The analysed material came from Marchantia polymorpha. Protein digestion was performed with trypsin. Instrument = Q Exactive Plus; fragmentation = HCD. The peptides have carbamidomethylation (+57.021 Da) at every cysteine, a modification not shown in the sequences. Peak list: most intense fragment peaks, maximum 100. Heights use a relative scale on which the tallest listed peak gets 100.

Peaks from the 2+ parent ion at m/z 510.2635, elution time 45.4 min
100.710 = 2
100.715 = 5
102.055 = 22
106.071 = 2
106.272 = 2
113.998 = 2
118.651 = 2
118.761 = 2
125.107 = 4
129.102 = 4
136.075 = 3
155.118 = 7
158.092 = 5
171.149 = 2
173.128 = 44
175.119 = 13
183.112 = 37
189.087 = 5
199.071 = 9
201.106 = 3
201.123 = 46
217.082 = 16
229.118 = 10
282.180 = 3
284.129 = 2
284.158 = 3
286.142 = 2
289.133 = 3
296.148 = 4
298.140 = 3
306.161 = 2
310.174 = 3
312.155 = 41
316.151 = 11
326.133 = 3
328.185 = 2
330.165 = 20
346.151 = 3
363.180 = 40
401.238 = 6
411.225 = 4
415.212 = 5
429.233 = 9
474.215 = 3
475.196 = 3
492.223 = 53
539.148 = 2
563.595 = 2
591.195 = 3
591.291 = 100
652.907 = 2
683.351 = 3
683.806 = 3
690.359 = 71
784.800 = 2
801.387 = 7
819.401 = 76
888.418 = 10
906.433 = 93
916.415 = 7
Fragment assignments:
175.12,y1 +R
306.16,y2 +M
363.18,y3 +G
492.22,y4 +E
591.29,y5 +V
296.15,y5++
690.36,y6 +V
819.40,y7 +E
906.43,y8 +S
201.12,b2 +LS
330.17,b3 +E
429.23,b4 +V
158.09,y1-NH3
289.13,y2-NH3
346.15,y3-NH3
474.22,y4-H2O
475.20,y4-NH3
801.39,y7-H2O
888.42,y8-H2O
183.11,b2-H2O
312.16,b3-H2O
411.23,b4-H2O
173.13,a2
401.24,a4
189.09,internal SE-CO
199.07,internal SE-H2O
217.08,internal SE
229.12,internal EV
286.14,internal VEG
298.14,internal SEV-H2O
310.17,internal EVV-H2O
316.15,internal SEV
328.19,internal EVV
102.06,immonium E
Call: LSEVVEGMR
Probability correct: 0.99
Modifications: none
Explained intensity: 91%
Bond coverage: 8 of 8
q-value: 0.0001
Source protein: Uncharacterized protein (Mp_3g18840, A0AAF6B2C0)
Position in protein: 51-59
Organism: Marchantia polymorpha
Residues whose order the peaks leave open: none